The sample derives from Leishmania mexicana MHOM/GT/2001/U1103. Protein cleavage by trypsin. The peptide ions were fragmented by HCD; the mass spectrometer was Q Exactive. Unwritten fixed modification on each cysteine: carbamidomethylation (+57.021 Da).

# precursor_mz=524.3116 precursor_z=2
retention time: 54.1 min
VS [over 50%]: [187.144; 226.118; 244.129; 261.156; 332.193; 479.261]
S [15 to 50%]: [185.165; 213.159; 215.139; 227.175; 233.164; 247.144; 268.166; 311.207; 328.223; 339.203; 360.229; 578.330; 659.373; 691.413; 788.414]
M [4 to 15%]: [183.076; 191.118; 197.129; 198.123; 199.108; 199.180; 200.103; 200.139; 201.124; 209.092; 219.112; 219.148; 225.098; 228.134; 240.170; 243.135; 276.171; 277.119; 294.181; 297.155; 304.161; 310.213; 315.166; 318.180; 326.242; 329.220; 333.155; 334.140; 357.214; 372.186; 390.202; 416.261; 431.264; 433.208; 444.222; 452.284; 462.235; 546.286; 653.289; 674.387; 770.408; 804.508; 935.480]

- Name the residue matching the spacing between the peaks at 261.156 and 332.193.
  The spacing comes out at 71.037. That corresponds to alanine (A), residue mass 71.037.

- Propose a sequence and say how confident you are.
  AATLLVFANK
Certainty: 99%
Runners-up: none

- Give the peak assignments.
  185.165 is int LV-CO, 187.144 is int TL-CO, 191.118 is int FA-CO, 197.129 is int TL-H2O, 199.180 is int LL-CO, 213.159 is int LV, 215.139 is int TL, 219.112 is int FA, 219.148 is int VF-CO, 226.118 is b3-H2O, 227.175 is int LL, 244.129 is b3, 247.144 is int VF, 261.156 is y2, 310.213 is int TLL-H2O, 315.166 is y3-NH3, 318.180 is int VFA, 326.242 is int LLV, 328.223 is int TLL, 329.220 is a4, 332.193 is y3, 333.155 is int FAN, 339.203 is b4-H2O, 357.214 is b4, 360.229 is int LVF, 431.264 is int LVFA, 452.284 is b5-H2O, 462.235 is y4-NH3, 479.261 is y4, 578.330 is y5, 674.387 is y6-NH3, 691.413 is y6

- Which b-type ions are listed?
  b3 and b4.

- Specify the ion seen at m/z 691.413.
  You are looking at y6 at m/z 691.413, which corresponds to the last 6 residues (LVFANK), charge 1+.

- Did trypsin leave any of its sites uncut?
  Zero.